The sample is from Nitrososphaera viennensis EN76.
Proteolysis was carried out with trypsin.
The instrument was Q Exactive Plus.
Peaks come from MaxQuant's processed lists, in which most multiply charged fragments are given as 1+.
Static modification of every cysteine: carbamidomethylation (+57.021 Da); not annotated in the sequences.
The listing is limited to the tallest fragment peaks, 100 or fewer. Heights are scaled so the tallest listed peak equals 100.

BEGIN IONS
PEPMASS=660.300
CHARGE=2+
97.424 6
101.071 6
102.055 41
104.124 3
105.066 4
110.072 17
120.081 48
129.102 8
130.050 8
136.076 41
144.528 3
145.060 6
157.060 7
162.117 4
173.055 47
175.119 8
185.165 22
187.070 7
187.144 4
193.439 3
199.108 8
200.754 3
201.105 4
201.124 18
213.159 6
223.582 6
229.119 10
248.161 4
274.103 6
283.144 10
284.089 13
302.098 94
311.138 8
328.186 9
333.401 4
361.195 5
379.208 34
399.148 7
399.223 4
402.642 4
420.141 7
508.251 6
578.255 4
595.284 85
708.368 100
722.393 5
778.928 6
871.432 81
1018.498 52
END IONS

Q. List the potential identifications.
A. DGEFYLSEFGR (confident)

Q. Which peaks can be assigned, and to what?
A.
102.055,imm(E)
120.081,imm(F)
136.076,imm(Y)
145.060,a2
173.055,b2
175.119,y1
187.070,internal GE
201.124,internal LS
274.103,a3
283.144,internal FY-CO
284.089,b3-H2O
302.098,b3
311.138,internal FY
361.195,y3-H2O
379.208,y3
508.251,y4
578.255,y5-NH3
595.284,y5
708.368,y6
871.432,y7
1018.498,y8